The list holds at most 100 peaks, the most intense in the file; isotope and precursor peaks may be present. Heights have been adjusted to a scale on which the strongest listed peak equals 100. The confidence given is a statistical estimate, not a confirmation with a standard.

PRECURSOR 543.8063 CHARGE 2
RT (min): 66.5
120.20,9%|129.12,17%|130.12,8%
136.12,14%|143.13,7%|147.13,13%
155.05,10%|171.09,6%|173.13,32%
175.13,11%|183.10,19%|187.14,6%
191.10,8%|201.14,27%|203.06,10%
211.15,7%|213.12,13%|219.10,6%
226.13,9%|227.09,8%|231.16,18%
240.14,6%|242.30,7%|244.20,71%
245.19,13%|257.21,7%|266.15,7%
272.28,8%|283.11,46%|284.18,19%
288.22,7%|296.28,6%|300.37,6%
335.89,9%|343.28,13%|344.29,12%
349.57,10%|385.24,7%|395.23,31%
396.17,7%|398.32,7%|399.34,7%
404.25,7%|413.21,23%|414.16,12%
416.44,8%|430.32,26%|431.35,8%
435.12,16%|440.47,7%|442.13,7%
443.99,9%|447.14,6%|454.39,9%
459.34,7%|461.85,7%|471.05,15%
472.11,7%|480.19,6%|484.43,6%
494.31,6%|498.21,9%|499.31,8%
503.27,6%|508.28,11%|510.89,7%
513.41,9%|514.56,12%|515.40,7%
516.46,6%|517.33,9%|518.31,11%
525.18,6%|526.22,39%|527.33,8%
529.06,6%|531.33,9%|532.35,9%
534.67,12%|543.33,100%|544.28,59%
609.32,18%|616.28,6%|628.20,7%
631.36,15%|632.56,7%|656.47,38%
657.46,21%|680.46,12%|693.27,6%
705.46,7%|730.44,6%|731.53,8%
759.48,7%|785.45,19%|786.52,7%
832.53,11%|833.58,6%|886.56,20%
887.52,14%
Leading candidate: EATQ(deam)ILSVPK
How sure: 99%
Other candidates: none
Modifications: deamidation on Q4
Precursor mass error: +1.1 ppm
Bonds covered: 7 of 9
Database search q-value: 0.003
Protein's organism: Homo sapiens
Neutral mass: 1085.598 Da
Peak assignments: 129.12 [y1-H2O], 147.13 [y1], 173.13 [a2], 183.10 [b2-H2O], 201.14 [b2], 244.20 [y2], 343.28 [y3], 413.21 [b4-H2O], 430.32 [y4], 656.47 [y6], 785.45 [y7], 786.52 [y7 M+1], 886.56 [y8], 887.52 [y8 M+1]

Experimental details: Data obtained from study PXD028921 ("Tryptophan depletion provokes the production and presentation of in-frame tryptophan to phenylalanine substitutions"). The sample material stems from Homo sapiens. The sample: material: cells; treatment: mock; extract: anti-V5 immunoprecipitation, in-gel tryptic digest; method: nanoLC-MS/MS, Orbitrap Fusion. Protease used: trypsin. Which fragmentation method? HCD. Fragments were measured at unit resolution, so match them within 0.5 m/z.